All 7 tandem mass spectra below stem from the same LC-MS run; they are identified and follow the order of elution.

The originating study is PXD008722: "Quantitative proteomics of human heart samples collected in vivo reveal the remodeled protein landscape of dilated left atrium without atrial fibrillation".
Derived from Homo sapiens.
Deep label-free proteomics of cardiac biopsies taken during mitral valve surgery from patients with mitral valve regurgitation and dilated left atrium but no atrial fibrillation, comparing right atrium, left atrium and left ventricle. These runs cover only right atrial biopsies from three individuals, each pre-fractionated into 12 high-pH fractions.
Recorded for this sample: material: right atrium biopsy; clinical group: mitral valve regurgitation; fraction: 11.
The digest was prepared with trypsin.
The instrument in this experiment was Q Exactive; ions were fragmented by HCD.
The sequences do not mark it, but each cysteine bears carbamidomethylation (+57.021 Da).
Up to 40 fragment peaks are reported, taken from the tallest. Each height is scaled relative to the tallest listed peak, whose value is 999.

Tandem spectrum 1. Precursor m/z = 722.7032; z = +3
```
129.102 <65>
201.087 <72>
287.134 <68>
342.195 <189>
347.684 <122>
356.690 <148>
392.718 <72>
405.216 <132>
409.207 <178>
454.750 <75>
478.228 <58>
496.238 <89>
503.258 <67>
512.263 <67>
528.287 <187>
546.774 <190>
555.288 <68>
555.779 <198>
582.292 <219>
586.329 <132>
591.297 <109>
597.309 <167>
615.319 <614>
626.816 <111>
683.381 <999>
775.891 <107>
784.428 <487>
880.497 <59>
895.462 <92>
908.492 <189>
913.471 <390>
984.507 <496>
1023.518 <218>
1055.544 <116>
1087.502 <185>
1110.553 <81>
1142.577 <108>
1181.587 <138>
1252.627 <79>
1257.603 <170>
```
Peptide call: TRAAQSPPVDSAAETPPREGK via the M+1 peak 0.99
Taxon: Homo sapiens | Neutral mass: 2165.088 Da (M+1 peak)
Interpreted peaks: 129.102 y1-H2O; 201.087 AE internal; 287.134 AQS internal; 342.195 y6++; 347.684 b7-H2O++; 356.690 b7++; 392.718 y7++; 405.216 b8++; 409.207 PPVD internal; 454.750 b9++; 496.238 PPVDS internal; 503.258 b10-H2O++; 512.263 b10++; 528.287 b5; 546.774 b11-H2O++; 555.779 b11++; 582.292 b12-H2O++; 586.329 y5; 591.297 b12++; 597.309 b6-H2O; 615.319 b6; 626.816 b13++; 683.381 y6; 775.891 y15++; 784.428 y7; 880.497 a9; 895.462 y8-H2O; 908.492 b9; 913.471 y8; 984.507 y9; 1023.518 b10; 1055.544 y10; 1110.553 b11; 1142.577 y11; 1181.587 b12; 1252.627 b13; 1257.603 y12

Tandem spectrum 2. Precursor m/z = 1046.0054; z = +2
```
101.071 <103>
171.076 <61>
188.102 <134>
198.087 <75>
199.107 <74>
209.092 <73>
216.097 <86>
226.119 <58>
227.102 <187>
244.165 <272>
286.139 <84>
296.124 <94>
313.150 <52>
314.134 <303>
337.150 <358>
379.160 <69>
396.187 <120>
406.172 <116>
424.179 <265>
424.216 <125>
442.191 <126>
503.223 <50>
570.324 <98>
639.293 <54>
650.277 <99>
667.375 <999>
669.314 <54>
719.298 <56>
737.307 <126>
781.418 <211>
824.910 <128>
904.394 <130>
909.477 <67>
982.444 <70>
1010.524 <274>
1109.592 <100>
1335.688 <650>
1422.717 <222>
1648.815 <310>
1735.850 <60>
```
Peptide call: EPQSPESPEVTQNPPTQPK via the M+1 peak 0.99
Taxon: Homo sapiens | Neutral mass: 2089.996 Da (M+1 peak)
Interpreted peaks: 101.071 Imm-Q; 188.102 QS-CO internal; 198.087 QS-H2O internal; 199.107 a2; 209.092 b2-H2O; 216.097 QS internal; 226.119 PQ internal; 227.102 b2; 244.165 y2; 296.124 SPE-H2O internal; 313.150 PQS internal; 314.134 SPE internal; 337.150 b3-H2O; 424.179 b4-H2O; 424.216 PPTQ internal; 442.191 b4; 570.324 y5; 639.293 PESPEV internal; 650.277 b6-H2O; 667.375 y6; 737.307 b7-H2O; 781.418 y7; 824.910 y15++; 909.477 y8; 1010.524 y9; 1109.592 y10; 1335.688 y12; 1422.717 y13; 1648.815 y15; 1735.850 y16

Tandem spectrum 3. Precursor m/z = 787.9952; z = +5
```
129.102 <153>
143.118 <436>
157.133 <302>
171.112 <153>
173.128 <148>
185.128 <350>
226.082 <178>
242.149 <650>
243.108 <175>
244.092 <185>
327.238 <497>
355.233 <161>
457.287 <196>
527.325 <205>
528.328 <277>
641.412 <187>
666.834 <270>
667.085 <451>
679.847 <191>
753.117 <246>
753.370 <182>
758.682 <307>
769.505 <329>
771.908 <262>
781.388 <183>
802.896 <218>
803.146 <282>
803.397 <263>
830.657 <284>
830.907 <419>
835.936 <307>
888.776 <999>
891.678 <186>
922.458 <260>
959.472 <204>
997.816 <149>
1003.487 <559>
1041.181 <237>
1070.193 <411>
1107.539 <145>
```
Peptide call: LAGIENQSLDQTPQSHSSEQIQAIKEEEEEKGKPR via the M+2 peak 0.90
Taxon: Homo sapiens | Neutral mass: 3934.940 Da (M+2 peak)
Interpreted peaks: 143.118 GI-CO internal; 157.133 a2; 171.112 GI internal; 185.128 b2; 226.082 EN-H2O internal; 242.149 b3; 243.108 NQ internal; 244.092 EN internal; 327.238 a4; 355.233 b4; 457.287 y4; 679.847 y11++; 771.908 y13++; 835.936 y14++; 888.776 y23+++; 922.458 y24+++; 1003.487 y26+++; 1041.181 y27+++; 1070.193 y28+++

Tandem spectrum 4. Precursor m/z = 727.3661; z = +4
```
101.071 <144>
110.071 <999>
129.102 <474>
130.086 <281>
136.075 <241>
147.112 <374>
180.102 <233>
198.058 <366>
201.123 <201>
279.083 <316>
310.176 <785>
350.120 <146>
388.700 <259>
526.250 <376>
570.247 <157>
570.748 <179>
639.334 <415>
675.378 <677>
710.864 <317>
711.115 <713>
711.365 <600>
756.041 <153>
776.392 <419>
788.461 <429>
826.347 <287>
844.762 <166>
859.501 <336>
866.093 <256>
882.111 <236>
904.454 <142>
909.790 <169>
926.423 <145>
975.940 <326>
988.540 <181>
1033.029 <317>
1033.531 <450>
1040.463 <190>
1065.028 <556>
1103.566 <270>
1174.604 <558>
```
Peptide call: IM[+15.9949]AEREDEELLRPVTTTQHLSEYK via the M+2 peak 0.85
Taxon: Homo sapiens | Neutral mass: 2905.435 Da (M+2 peak)
Interpreted peaks: 101.071 Imm-Q; 110.071 Imm-H; 129.102 y1-H2O; 130.086 y1-NH3; 136.075 Imm-Y; 147.112 y1; 310.176 y2; 388.700 y6++; 526.250 y4; 639.334 y5; 710.864 prec-CH4SO++++; 711.115 prec-CH4SO++++ isotope; 711.365 prec-CH4SO++++ 2nd isotope; 756.041 b19+++; 776.392 y6; 882.111 y22+++; 904.454 y7; 926.423 b8-CH4SO; 1065.028 b18++

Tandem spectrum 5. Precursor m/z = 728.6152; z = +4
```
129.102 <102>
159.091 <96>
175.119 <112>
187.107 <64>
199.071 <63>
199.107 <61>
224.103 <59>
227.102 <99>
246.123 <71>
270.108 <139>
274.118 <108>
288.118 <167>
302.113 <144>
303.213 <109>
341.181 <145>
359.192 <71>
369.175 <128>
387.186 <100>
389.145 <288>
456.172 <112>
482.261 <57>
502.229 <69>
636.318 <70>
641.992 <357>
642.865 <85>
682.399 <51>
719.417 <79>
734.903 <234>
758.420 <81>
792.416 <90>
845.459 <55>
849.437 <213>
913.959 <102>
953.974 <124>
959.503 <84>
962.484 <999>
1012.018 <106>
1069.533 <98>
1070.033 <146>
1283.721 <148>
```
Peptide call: ESAVLSWDVPENDGGAPVKNYHIEKR via the M+1 peak 0.99
Taxon: Homo sapiens | Neutral mass: 2910.432 Da (M+1 peak)
Interpreted peaks: 159.091 Imm-W; 175.119 y1; 199.071 b2-H2O; 199.107 PE-CO internal; 227.102 PE internal; 246.123 SW-CO internal; 270.108 b3-H2O; 274.118 SW internal; 288.118 b3; 302.113 WD internal; 303.213 y2; 359.192 a4; 369.175 b4-H2O; 387.186 b4; 389.145 SWD internal; 456.172 PEND internal; 482.261 b5-H2O; 502.229 LSWD internal; 641.992 y17+++; 682.399 y5; 734.903 y13++; 792.416 y14++; 845.459 y6; 849.437 y15++; 913.959 y16++; 953.974 y17-NH3++; 959.503 y7; 962.484 y17++; 1012.018 y18++; 1069.533 y19++; 1070.033 y19++ isotope; 1283.721 y10

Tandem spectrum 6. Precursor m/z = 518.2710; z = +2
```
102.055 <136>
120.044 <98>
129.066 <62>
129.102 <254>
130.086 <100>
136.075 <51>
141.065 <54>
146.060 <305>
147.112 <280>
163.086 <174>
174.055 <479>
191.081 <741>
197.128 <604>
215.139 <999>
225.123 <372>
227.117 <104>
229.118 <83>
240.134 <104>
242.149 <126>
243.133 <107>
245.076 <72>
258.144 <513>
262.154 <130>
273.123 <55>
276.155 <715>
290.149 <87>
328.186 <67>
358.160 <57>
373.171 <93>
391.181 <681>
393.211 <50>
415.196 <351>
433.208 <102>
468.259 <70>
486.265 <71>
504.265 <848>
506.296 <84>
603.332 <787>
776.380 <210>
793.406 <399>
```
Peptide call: ELW[+3.9949]VIDEK 0.90
Error: -0.9 ppm | Taxon: Homo sapiens | Neutral mass: 1034.527 Da
Interpreted peaks: 102.055 a1; 129.102 y1-H2O; 130.086 y1-NH3; 147.112 y1; 215.139 a2; 225.123 b2-H2O; 229.118 ID internal; 243.133 b2; 245.076 DE internal; 258.144 y2-H2O; 262.154 W[+3.9949]V-CO internal; 276.155 y2; 290.149 W[+3.9949]V internal; 328.186 VID internal; 358.160 IDE internal; 373.171 y3-H2O; 391.181 y3; 415.196 b3-H2O; 433.208 b3; 504.265 y4; 603.332 y5; 776.380 y6-NH3; 793.406 y6

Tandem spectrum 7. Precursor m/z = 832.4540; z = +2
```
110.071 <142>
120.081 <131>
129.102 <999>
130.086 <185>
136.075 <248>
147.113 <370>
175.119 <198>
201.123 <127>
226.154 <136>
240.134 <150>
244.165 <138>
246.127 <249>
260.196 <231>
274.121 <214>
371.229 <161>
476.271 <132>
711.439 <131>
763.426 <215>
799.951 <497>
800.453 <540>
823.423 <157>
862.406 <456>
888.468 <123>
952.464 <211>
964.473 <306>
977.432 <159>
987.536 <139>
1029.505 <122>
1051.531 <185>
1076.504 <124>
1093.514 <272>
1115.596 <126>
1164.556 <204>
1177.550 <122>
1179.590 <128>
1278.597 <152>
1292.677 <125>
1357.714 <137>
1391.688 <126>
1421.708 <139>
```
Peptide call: KLELQVESM[+15.9949]LSEIK via the M+1 peak 0.99
Taxon: Homo sapiens | Neutral mass: 1662.893 Da (M+1 peak)
Interpreted peaks: 129.102 y1-H2O; 130.086 y1-NH3; 147.113 y1; 260.196 y2; 371.229 b3; 476.271 y4; 711.439 b6; 799.951 prec-CH4SO++; 800.453 prec-CH4SO++ isotope; 823.423 y7; 888.468 y8-CH4SO; 952.464 y8; 987.536 y9-CH4SO; 1051.531 y9; 1115.596 y10-CH4SO; 1179.590 y10; 1292.677 y11; 1357.714 y12-CH4SO; 1421.708 y12